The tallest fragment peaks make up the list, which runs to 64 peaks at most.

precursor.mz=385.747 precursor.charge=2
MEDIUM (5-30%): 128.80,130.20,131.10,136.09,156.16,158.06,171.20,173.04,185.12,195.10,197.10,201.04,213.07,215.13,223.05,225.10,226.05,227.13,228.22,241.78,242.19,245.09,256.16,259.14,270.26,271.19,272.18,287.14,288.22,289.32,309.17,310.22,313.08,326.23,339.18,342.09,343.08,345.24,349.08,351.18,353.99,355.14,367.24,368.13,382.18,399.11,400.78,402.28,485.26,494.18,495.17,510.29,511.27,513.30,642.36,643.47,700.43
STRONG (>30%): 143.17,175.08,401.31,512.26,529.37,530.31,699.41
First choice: AGLQLLR
P(correct): 0.95
Mods: none
Molecular formula: C34H63N11O9
Calculated monoisotopic mass: 769.4810 Da
Matched intensity: 44%
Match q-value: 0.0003
Order not shown by the fragments: none
Peaks accounted for: 529.37 [y4] | 401.31 [y3] | 175.08 [y1] | 512.26 [y4-17] | 699.41 [y6] | 271.19 [y2-17] | 402.28 [y3 13C] | 288.22 [y2] | 700.43 [y6 13C] | 642.36 [y5] | 158.06 [y1-17] | 242.19 [b3] | 513.30 [y4-17 13C]

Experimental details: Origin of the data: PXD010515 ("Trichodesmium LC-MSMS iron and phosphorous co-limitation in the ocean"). Organism: Trichodesmium erythraeum IMS101. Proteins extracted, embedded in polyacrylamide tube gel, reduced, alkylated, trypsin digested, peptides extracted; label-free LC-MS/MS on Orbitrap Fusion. Experimental condition: strain: IMS101. The digest was prepared with trypsin. Instrument of acquisition: Orbitrap Fusion. Fragment m/z values are accurate only to about 0.5.